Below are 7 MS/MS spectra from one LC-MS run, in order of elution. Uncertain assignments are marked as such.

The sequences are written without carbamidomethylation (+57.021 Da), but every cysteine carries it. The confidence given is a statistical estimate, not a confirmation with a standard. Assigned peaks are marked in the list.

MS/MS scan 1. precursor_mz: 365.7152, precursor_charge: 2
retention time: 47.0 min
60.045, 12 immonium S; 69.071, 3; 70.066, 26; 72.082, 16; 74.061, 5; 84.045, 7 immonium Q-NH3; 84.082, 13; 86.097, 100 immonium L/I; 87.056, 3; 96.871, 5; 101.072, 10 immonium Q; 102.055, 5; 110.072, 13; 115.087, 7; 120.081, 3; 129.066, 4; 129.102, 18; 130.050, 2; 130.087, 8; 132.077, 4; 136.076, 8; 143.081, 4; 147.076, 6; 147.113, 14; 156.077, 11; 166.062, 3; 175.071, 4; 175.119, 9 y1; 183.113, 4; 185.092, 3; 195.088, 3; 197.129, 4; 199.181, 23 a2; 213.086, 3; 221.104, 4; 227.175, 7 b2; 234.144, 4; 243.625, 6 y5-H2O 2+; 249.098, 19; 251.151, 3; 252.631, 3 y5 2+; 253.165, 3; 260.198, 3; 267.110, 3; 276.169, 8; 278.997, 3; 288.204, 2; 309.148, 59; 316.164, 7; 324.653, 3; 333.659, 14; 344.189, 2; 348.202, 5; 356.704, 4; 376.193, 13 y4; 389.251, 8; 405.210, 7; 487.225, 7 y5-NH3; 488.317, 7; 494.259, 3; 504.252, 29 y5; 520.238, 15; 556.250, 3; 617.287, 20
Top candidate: LLQGGSR
Match probability: 0.75
Other contenders: something unlisted (0.25)

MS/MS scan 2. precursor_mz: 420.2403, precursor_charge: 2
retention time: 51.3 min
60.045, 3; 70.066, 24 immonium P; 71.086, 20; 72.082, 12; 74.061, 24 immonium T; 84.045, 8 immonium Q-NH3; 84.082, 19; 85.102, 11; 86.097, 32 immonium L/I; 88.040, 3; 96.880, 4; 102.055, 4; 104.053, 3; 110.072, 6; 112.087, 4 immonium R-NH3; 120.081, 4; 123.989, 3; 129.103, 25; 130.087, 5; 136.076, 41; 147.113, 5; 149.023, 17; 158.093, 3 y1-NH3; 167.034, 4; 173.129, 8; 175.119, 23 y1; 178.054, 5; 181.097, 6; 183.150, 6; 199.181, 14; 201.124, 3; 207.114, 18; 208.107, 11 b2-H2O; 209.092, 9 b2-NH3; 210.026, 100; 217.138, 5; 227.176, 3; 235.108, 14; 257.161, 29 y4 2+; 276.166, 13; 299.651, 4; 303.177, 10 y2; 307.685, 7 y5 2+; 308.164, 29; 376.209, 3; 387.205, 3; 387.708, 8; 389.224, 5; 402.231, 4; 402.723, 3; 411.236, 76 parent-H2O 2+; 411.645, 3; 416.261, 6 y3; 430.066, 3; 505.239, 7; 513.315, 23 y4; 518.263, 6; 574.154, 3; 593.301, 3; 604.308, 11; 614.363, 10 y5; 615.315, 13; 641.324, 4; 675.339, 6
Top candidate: QPTPIQR
Match probability: 0.98
Other contenders: none in contention
Modified residues: none | Formula: C36H62N12O11 | Explained intensity: 37% | Residues the ladder does not order: Q1-P2

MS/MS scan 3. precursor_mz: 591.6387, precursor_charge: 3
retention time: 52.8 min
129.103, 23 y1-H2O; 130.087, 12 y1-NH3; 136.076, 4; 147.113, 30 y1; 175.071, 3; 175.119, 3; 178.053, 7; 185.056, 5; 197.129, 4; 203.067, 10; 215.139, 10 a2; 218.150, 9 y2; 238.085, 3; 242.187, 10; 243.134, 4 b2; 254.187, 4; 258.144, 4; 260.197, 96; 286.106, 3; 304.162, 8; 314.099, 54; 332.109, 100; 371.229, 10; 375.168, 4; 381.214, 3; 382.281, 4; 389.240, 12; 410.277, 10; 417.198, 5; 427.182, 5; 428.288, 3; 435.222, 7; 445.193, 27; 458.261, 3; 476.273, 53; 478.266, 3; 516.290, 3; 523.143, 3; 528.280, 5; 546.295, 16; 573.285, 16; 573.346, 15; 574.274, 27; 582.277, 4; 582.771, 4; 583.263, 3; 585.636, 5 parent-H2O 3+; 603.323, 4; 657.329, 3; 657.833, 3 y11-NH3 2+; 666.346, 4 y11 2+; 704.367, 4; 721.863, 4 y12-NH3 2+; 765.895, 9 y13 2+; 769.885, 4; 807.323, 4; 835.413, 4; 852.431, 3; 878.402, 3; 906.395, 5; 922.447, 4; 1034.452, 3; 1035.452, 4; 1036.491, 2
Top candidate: EIAQQEKLQEDKDAK
Match probability: 0.90
Other contenders: none in contention
Modified residues: none | Formula: C74H125N21O29 | Explained intensity: 16% | Residues the ladder does not order: E1-I2, A3-Q4, Q5-D13

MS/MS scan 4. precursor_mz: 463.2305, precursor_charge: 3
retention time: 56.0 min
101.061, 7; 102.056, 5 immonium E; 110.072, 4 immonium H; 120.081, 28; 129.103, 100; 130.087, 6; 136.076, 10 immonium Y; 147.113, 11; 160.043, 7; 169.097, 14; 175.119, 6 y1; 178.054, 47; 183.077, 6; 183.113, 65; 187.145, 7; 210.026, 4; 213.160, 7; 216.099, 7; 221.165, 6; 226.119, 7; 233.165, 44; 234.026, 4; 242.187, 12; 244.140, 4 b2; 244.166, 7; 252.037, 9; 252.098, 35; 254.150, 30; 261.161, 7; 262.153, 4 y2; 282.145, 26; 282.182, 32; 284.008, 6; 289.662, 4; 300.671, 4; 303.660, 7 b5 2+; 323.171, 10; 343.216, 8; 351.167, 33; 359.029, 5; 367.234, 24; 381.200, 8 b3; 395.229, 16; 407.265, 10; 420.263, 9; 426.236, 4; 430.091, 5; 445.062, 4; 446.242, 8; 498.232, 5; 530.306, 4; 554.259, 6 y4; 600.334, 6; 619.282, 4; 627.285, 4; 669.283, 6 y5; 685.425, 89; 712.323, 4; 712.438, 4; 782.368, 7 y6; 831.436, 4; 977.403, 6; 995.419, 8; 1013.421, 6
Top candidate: SRHPQLDYESR
Match probability: 0.90
Other contenders: none in contention
Modified residues: none | Formula: C58H90N20O20 | Explained intensity: 7% | Residues the ladder does not order: S1-R2, P4-Q5, Y8-E9

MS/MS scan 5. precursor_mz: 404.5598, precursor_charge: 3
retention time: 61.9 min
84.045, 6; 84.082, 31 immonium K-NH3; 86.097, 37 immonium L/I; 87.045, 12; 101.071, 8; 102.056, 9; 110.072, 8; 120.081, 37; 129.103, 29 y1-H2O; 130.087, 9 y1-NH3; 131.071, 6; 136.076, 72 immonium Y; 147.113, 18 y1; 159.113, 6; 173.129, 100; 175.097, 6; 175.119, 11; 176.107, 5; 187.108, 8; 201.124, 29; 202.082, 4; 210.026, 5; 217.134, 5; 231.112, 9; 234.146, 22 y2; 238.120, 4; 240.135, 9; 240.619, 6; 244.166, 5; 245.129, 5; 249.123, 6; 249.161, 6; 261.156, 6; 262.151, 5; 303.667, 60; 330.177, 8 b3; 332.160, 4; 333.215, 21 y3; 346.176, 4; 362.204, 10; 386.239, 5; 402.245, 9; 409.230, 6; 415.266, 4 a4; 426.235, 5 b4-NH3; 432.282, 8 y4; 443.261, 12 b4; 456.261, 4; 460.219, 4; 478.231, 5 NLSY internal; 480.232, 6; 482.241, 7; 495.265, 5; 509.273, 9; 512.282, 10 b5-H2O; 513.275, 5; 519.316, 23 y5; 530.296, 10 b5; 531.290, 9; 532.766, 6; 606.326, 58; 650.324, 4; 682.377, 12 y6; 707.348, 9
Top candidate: KSNLSYSVVSK
Match probability: 0.99
Other contenders: none in contention
Modified residues: none | Formula: C53H90N14O18 | Explained intensity: 38% | Residues the ladder does not order: K1-N3

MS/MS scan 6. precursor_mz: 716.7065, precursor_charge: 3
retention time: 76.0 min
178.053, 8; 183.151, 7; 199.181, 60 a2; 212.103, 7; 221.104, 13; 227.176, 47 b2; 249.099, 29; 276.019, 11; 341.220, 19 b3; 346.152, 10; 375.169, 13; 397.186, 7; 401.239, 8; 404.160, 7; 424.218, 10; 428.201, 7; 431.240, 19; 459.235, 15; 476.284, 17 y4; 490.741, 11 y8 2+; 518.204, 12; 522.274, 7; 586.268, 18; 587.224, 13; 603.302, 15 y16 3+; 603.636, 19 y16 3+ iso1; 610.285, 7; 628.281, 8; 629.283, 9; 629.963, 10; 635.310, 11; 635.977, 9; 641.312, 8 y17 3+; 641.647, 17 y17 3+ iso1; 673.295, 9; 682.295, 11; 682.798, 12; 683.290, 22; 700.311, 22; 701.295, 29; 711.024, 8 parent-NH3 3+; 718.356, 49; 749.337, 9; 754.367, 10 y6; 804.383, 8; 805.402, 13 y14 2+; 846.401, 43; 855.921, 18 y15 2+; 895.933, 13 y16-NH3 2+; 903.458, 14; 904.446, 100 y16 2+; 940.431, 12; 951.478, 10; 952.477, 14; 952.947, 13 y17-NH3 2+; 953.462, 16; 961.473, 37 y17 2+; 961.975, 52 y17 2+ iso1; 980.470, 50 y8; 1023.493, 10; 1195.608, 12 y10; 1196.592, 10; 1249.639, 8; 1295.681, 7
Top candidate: LLNPTNNSVSKPEYDLSTR
Match probability: 0.90
Other contenders: none in contention
Modified residues: none | Formula: C92H150N26O33 | Explained intensity: 48% | Residues the ladder does not order: N6-V9, S10-K11, P12-E13, Y14-D15, L16-R19

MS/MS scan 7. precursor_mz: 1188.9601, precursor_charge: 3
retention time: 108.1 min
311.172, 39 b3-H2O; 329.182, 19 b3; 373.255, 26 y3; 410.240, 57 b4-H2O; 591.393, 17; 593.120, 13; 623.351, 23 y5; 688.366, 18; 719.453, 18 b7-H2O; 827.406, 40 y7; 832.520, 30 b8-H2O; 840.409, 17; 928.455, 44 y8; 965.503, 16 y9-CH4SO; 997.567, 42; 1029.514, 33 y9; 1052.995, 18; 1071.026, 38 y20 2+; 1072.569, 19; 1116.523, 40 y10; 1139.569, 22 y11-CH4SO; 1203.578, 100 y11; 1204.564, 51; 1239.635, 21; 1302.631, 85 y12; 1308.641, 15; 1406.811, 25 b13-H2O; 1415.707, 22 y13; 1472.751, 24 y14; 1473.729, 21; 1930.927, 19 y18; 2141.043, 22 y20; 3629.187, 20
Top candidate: IQSVPLVIGQFLEPIDQNTGIVSSTTGM[Oxidation]SYVVR
Match probability: 0.90
Other contenders: none in contention
Modified residues: oxidation on M28 | Formula: C158H258N40O51S | Explained intensity: 73% | Residues the ladder does not order: I1-S3, V4-E13, P14-I15, D16-T19, G27-M28, S29-Y30, V31-R33

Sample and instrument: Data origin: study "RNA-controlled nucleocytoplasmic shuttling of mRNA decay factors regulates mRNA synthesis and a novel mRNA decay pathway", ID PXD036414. The origin of the sample is Saccharomyces cerevisiae. Recorded for this sample: treatment: anti-FLAG pull-down (bait Xrn1-FLAG); extract: SDS-PAGE in-gel tryptic digest. Enzymatic digestion was performed using trypsin. These are HCD spectra acquired on Q Exactive.